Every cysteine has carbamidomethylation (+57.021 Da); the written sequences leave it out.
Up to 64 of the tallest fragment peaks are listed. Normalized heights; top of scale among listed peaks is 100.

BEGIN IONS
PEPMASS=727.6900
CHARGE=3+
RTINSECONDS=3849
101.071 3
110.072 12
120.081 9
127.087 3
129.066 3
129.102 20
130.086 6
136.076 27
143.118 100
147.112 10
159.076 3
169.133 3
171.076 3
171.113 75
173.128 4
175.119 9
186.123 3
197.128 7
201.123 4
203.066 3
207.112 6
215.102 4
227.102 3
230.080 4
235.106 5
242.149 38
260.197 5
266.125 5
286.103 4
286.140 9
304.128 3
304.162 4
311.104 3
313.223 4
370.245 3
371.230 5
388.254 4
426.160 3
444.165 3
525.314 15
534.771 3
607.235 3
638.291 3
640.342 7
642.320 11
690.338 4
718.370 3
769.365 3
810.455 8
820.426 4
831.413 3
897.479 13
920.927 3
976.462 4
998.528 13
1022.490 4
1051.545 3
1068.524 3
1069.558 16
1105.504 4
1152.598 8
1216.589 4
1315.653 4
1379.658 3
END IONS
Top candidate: AVAVDSTGTYM[Oxidation]ATSGLDHQLK 99%
Modifications: oxidation on M11
Monoisotopic mass: 2180.0419 Da
Precursor mass error: +2.9 ppm
Share of listed intensity explained: 77%
Bonds covered: 15 of 20
Protein: WD repeat-containing protein 46 (WDR46, O15213)
Protein positions: 364-384
Explained peaks: 143.118 a2; 171.113 b2; 242.149 b3; 136.076 imm(Y); 129.102 y1-H2O; 1069.558 y10; 525.314 y4; 998.528 y9; 897.479 y8; 110.072 imm(H); 147.112 y1; 286.140 int(AVD); 810.455 y7; 1152.598 y11-CH4SO; 640.342 y5; 130.086 y1-NH3; 266.125 int(HQ); 260.197 y2; 371.230 y3-NH3; 388.254 y3; 1216.589 y11; 690.338 y12^2+; 215.102 int(VD); 1051.545 y10-H2O; 920.927 y17^2+; 101.071 imm(Q); 159.076 int(TG); 203.066 int(DS); 769.365 y14^2+; 370.245 y3-H2O; 311.104 int(YM[Oxidation]); 1379.658 y12

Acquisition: Sample from Homo sapiens. Recorded for this sample: material: peripheral blood mononuclear cells; treatment: untreated control; extract: nuclear proteins; method: Q Exactive LC-MS/MS. Proteolytic enzyme: trypsin. The data were collected using HCD fragmentation.